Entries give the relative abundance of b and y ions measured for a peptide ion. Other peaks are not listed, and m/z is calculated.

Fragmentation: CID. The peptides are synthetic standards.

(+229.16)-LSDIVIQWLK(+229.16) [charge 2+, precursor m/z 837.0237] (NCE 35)
343.254/110 = b1; 376.276/330 = y1; 430.286/70 = b2; 489.360/250 = y2; 545.313/1000 = b3; 658.397/310 = b4; 665.900/10 = y9^2; 675.439/380 = y3; 757.466/560 = b5; 803.498/370 = y4;
870.550/370 = b6; 916.582/400 = y5; 998.608/380 = b7; 1015.650/310 = y6; 1128.734/690 = y7; 1184.688/170 = b8; 1243.761/90 = y8; 1297.772/200 = b9; 1330.793/250 = y9

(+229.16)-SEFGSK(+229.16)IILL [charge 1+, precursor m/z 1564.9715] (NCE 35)
593.313/20 = b3; 650.335/10 = b4; 737.367/20 = b5; 828.612/30 = y5; 915.644/20 = y6; 972.665/40 = y7; 1094.625/480 = b6; 1119.734/100 = y8; 1207.709/770 = b7; 1248.776/50 = y9;
1320.793/980 = b8; 1433.877/1000 = b9

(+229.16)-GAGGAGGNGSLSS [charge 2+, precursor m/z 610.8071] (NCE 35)
193.082/167 = y2; 306.166/111 = y3; 358.229/111 = b2; 393.198/56 = y4; 415.250/222 = b3; 450.219/167 = y5; 472.272/56 = b4; 543.309/500 = b5; 564.262/167 = y6; 600.330/111 = b6;
621.284/56 = y7; 657.352/111 = b7; 678.305/278 = y8; 771.395/278 = b8; 806.364/56 = y10; 828.416/222 = b9; 863.385/111 = y11; 915.448/500 = b10; 1028.532/1000 = b11

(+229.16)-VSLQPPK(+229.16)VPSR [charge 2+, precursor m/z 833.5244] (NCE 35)
329.239/100 = b1; 359.204/40 = y3; 416.271/110 = b2; 458.272/30 = y4; 505.321/60 = y7^2; 529.355/140 = b3; 569.351/10 = y8^2; 604.892/20 = b7^2; 654.426/60 = b8^2; 657.413/580 = b4;
669.409/40 = y10^2; 746.469/30 = b10^2; 754.466/90 = b5; 815.530/60 = y5; 851.519/20 = b6; 912.583/90 = y6; 1009.636/1000 = y7; 1137.694/100 = y8; 1208.777/20 = b7; 1250.778/60 = y9;
1307.845/60 = b8; 1337.810/160 = y10; 1491.930/30 = b10

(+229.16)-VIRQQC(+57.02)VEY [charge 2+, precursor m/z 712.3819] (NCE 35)
329.239/50 = b1; 427.774/30 = b5^2; 442.323/50 = b2; 507.789/180 = b6^2; 557.324/130 = b7^2; 570.223/10 = y4; 598.424/40 = b3; 621.845/1000 = b8^2; 698.281/10 = y5; 726.482/10 = b4;
826.340/10 = y6; 854.541/40 = b5; 982.441/40 = y7; 1014.572/20 = b6; 1095.525/80 = y8; 1113.640/50 = b7; 1242.683/20 = b8

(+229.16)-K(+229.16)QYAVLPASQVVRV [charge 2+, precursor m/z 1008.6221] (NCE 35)
373.256/20 = y3; 600.383/41 = y5; 629.900/61 = b7^2; 665.418/61 = b8^2; 687.415/184 = y6; 708.934/143 = b9^2; 715.487/245 = b2; 758.452/82 = y7; 772.964/306 = b10^2; 822.498/286 = b11^2;
855.505/857 = y8; 872.032/163 = b12^2; 878.550/286 = b3; 949.587/1000 = b4; 968.589/469 = y9; 1048.656/673 = b5; 1067.657/204 = y10; 1138.694/265 = y11; 1161.740/775 = b6; 1258.792/20 = b7;
1301.758/265 = y12; 1329.829/61 = b8; 1416.861/41 = b9; 1544.920/41 = b10; 1643.989/41 = b11; 1743.057/61 = b12

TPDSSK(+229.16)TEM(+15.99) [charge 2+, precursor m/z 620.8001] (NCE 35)
199.108/60 = b2; 295.096/80 = y2; 314.135/180 = b3; 377.204/10 = y4^2; 396.144/240 = y3; 401.167/110 = b4; 420.720/30 = y5^2; 423.232/110 = b6^2; 464.236/50 = y6^2; 473.756/150 = b7^2;
488.199/160 = b5; 521.750/130 = y7^2; 538.277/970 = b8^2; 570.276/1000 = y8^2; 753.401/220 = y4; 840.433/300 = y5; 845.457/710 = b6; 927.465/330 = y6; 946.504/260 = b7; 1042.492/190 = y7;
1075.547/410 = b8

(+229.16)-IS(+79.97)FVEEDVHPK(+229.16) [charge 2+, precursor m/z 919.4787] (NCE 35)
343.254/80 = b1; 376.276/150 = y1; 412.745/160 = y5^2; 473.328/1000 = y2; 510.253/40 = b2; 541.788/50 = y7^2; 591.322/10 = y8^2; 610.387/120 = y3; 657.321/70 = b3; 664.856/10 = y9^2;
683.318/50 = b9^2; 709.456/640 = y4; 731.844/220 = b10^2; 748.355/20 = y10^2; 756.389/100 = b4; 824.483/560 = y5; 885.432/80 = b5; 953.525/110 = y6; 1014.475/60 = b6; 1082.568/130 = y7;
1129.502/370 = b7; 1181.636/100 = y8; 1228.570/90 = b8; 1328.705/160 = y9; 1365.629/340 = b9; 1462.682/10 = b10; 1495.703/30 = y10

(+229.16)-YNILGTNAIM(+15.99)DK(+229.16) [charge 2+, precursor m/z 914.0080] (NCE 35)
376.276/1000 = y1; 393.234/150 = b1; 491.303/130 = y2; 507.276/330 = b2; 620.361/600 = b3; 638.338/190 = y3; 733.445/790 = b4; 751.422/90 = y4; 790.466/210 = b5; 822.459/90 = y5;
891.514/270 = b6; 936.502/100 = y6; 1005.557/170 = b7; 1037.550/100 = y7; 1076.594/240 = b8; 1094.571/520 = y8; 1189.678/330 = b9; 1207.655/390 = y9; 1320.740/70 = y10; 1336.713/60 = b10;
1434.782/180 = y11; 1451.740/680 = b11

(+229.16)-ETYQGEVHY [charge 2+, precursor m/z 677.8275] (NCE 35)
302.640/20 = y5^2; 319.140/250 = y2; 359.213/30 = b1; 418.208/90 = y3; 460.260/20 = b2; 587.291/940 = b8^2; 604.273/30 = y5; 623.324/70 = b3; 751.382/110 = b4; 808.404/50 = b5;
937.446/540 = b6; 996.442/20 = y8; 1036.515/1000 = b7

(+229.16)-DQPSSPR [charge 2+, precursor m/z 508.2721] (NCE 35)
175.119/100 = y1; 272.172/130 = y2; 336.177/40 = y6^2; 345.197/1000 = b1; 359.204/50 = y3; 446.236/100 = y4; 473.256/410 = b2; 543.289/320 = y5; 570.308/20 = b3; 657.341/140 = b4;
671.347/950 = y6; 744.373/440 = b5; 841.425/70 = b6

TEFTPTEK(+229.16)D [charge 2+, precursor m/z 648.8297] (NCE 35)
231.098/100 = b2; 378.166/110 = b3; 409.727/240 = y5^2; 460.250/100 = y6^2; 479.214/300 = b4; 491.303/140 = y2; 533.785/330 = y7^2; 576.266/60 = b5; 582.311/430 = b8^2; 598.306/60 = y8^2;
620.345/100 = y3; 677.314/20 = b6; 721.393/50 = y4; 806.357/40 = b7; 818.446/1000 = y5; 919.493/170 = y6; 1066.562/100 = y7